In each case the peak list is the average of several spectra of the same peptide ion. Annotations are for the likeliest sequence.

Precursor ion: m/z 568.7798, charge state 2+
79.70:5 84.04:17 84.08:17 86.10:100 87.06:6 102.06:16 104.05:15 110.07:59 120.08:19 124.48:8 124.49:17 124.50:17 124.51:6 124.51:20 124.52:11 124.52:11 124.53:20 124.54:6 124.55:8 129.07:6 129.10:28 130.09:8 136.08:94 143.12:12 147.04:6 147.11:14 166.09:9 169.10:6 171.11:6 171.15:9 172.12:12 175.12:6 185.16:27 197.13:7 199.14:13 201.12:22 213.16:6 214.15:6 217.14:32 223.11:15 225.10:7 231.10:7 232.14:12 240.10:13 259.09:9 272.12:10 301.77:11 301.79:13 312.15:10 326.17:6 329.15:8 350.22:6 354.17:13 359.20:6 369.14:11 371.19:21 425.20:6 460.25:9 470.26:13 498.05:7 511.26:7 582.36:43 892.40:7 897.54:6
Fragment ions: 166.09 -> y1+ +F | 329.15 -> y2+ +Y | 213.16 -> b2+ +LV | 350.22 -> b3+ +H | 185.16 -> a2+ | 86.10 -> Imm-L/I | 110.07 -> Imm-H | 120.08 -> Imm-F | 136.08 -> Imm-Y
Assignment: LVHSFHSYF
Chance of being right: 0.98
Modifications: none
Formula: C56H73N13O13
Calculated mass: 1135.5451 Da
Bond coverage: 4 of 8
Taxon: Escherichia coli

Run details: Sample source (organism): Escherichia coli. These are HCD spectra.